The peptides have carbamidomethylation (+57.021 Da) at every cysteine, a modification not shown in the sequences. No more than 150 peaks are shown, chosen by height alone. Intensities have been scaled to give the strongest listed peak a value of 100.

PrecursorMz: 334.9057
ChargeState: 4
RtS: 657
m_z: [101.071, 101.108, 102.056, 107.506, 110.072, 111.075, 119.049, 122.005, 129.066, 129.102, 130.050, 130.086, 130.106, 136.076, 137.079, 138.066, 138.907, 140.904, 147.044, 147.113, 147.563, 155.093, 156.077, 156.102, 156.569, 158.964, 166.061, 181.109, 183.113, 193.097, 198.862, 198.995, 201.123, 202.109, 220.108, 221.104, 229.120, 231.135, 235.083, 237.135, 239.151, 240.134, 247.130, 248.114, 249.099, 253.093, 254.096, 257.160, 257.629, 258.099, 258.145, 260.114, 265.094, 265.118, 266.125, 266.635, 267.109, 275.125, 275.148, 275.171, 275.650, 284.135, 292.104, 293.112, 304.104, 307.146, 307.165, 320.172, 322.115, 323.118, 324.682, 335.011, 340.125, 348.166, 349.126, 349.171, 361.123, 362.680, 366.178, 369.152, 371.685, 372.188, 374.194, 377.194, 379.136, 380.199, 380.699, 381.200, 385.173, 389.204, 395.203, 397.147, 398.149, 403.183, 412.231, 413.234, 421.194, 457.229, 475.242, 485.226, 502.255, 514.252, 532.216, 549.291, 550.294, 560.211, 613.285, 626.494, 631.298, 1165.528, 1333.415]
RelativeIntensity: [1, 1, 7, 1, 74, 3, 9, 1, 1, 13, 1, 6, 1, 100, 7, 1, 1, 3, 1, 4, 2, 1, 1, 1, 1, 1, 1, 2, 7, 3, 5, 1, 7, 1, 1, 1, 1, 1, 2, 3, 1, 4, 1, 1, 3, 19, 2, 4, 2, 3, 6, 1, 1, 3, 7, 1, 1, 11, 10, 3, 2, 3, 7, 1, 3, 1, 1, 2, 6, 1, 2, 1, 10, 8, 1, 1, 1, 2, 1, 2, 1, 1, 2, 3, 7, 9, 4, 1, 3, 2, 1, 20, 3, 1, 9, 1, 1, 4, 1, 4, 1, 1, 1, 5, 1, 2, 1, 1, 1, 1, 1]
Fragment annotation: [(147.113, "y1 +K"), (275.171, "y2 +Q"), (412.231, "y3 +H"), (549.291, "y4 +H"), (275.148, "y4²⁺"), (324.682, "y5²⁺ +V"), (389.204, "y6²⁺ +E"), (253.093, "b2 +HD"), (340.125, "b3 +S"), (397.147, "b4 +G"), (560.211, "b5 +Y"), (129.102, "y1-H2O"), (130.086, "y1-NH3"), (257.160, "y2-H2O"), (258.145, "y2-NH3"), (395.203, "y3-NH3"), (266.635, "y4-NH3²⁺"), (380.199, "y6-H2O²⁺"), (235.083, "b2-H2O"), (322.115, "b3-H2O"), (379.136, "b4-H2O"), (369.152, "a4"), (532.216, "a5"), (201.123, "EV-CO internal"), (229.120, "EV internal"), (237.135, "VH internal"), (247.130, "HH-CO internal"), (265.118, "YE-CO internal"), (266.125, "HQ internal"), (275.125, "HH internal"), (293.112, "YE internal"), (348.166, "EVH-H2O internal"), (366.178, "EVH internal"), (374.194, "VHH internal"), (403.183, "HHQ internal"), (502.255, "VHHQ internal"), (101.071, "immonium Q"), (101.108, "immonium K"), (102.056, "immonium E"), (110.072, "immonium H"), (136.076, "immonium Y"), (111.075, "immonium H iso1"), (130.106, "y1-H2O iso1"), (137.079, "immonium Y iso1"), (254.096, "b2 iso1"), (275.650, "y4²⁺ iso1"), (323.118, "b3-H2O iso1"), (349.171, "EVH-H2O internal iso1"), (380.699, "y6-H2O²⁺ iso1"), (381.200, "y6-H2O²⁺ iso2"), (398.149, "b4 iso1"), (413.234, "y3 iso1"), (550.294, "y4 iso1")]
Leading candidate: HDSGYEVHHQK [0.99]
Modifications: none
Intensity explained: 79%
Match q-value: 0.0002
From protein: Amyloid-beta precursor protein (APP, P05067)
Residues: 677-687
Taxon: Homo sapiens
Observed mass: 1335.594 Da

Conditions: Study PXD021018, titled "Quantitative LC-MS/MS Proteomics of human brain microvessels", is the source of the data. Material from Homo sapiens was analysed. Sample details: material: brain microvessels; extract: tryptic peptides (FASP). The sample was digested using trypsin. Run on Q Exactive HF, fragmented with HCD.